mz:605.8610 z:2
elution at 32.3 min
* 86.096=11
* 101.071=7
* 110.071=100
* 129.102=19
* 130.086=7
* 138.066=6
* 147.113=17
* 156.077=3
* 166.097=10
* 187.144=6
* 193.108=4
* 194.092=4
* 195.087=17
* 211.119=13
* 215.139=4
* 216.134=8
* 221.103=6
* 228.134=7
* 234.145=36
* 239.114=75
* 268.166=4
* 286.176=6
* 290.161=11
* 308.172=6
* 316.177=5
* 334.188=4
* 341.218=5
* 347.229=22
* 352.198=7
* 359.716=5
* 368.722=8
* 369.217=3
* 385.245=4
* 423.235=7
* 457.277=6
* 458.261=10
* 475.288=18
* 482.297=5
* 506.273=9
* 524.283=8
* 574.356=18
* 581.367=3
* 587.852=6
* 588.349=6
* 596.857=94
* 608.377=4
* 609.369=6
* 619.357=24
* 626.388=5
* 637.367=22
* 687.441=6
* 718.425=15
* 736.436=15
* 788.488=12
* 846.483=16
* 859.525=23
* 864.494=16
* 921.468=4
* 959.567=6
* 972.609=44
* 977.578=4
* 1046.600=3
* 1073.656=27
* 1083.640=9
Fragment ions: imm(L/I) = 86.096, imm(Q) = 101.071, imm(H) = 110.071, y1-H2O = 129.102, y1-NH3 = 130.086, y1 = 147.113, internal TL-CO = 187.144, a2 = 211.119, internal TL = 215.139, y2-H2O = 216.134, b2-H2O = 221.103, internal VQ = 228.134, y2 = 234.145, b2 = 239.114, internal TLA-H2O = 268.166, internal TLA = 286.176, b3-H2O = 334.188, internal IVQ = 341.218, y3 = 347.229, b3 = 352.198, b7-H2O++ = 359.716, b7++ = 368.722, internal ATIV = 385.245, b4 = 423.235, y4-H2O = 457.277, y4-NH3 = 458.261, y4 = 475.288, b5-H2O = 506.273, b5 = 524.283, y5 = 574.356, parent-H2O++ = 596.857, a6 = 609.369, b6-H2O = 619.357, b6 = 637.367, y6 = 687.441, b7-H2O = 718.425, b7 = 736.436, y7 = 788.488, b8-H2O = 846.483, y8 = 859.525, b8 = 864.494, b9-H2O = 959.567, y9 = 972.609, b9 = 977.578, b10-H2O = 1046.600, y10 = 1073.656
Proposed sequence: HTLATIVQLSK, near certain, 99%
Modified residues: none
Formula: C54H95N15O16
Calculated mass: 1209.7081 Da
Backbone bonds with an ion: 10 of 10
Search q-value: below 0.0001
Neutral mass: 1209.707 Da
Order not shown by the fragments: none

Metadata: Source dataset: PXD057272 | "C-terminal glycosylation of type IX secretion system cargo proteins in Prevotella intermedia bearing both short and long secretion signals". Organism of origin: Prevotella intermedia ATCC 25611 = DSM 20706. Recorded for this sample: strain: ATCC 25611; medium: brain-heart infusion and tryptic soy broth with hemin, vitamin K and cysteine; time: 24 h growth. The peptides come from proteins digested with trypsin. Spectrometer: Orbitrap Fusion Lumos.